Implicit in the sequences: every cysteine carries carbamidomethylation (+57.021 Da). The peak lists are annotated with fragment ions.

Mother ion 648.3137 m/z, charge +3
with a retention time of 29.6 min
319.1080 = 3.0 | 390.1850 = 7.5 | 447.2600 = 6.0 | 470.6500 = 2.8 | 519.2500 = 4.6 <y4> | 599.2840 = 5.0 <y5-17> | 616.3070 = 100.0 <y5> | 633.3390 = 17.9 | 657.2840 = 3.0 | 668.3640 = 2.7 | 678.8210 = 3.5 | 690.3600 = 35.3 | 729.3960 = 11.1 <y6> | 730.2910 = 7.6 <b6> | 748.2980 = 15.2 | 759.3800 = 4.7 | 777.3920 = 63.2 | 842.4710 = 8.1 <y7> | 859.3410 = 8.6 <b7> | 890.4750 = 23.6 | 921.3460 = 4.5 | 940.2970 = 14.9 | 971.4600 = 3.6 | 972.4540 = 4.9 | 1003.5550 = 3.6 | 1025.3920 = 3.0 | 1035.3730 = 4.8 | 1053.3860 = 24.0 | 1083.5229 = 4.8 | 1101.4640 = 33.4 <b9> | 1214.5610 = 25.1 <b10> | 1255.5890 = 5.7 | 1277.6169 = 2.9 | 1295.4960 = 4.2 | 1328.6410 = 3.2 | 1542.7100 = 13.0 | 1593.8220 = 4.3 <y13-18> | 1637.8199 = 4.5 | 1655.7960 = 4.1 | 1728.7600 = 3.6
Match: MAEFHNELELLPEQSR (prob. 0.90)
PTMs: none
Precursor mass error: -3.2 ppm
Bond coverage: 6 of 15
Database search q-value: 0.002
Measured neutral mass: 1941.919 Da
Residues the ladder does not order: M1-N6, L8-E9, E13-R16

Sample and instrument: The biological material was derived from Phytophthora nicotianae. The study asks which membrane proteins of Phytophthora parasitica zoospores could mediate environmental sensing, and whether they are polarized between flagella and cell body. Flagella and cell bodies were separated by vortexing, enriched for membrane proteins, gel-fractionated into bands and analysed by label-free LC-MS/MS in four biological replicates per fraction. Sample details: material: zoospore flagella membrane fraction; time: zoospore stage; medium: V8 liquid medium, then 2% water agar for 7 days, zoospores released in water; extract: membrane-enriched (Mem-PER), SDS-PAGE gel band in-gel tryptic digest. Protease used: trypsin. The data come from timsTOF Pro.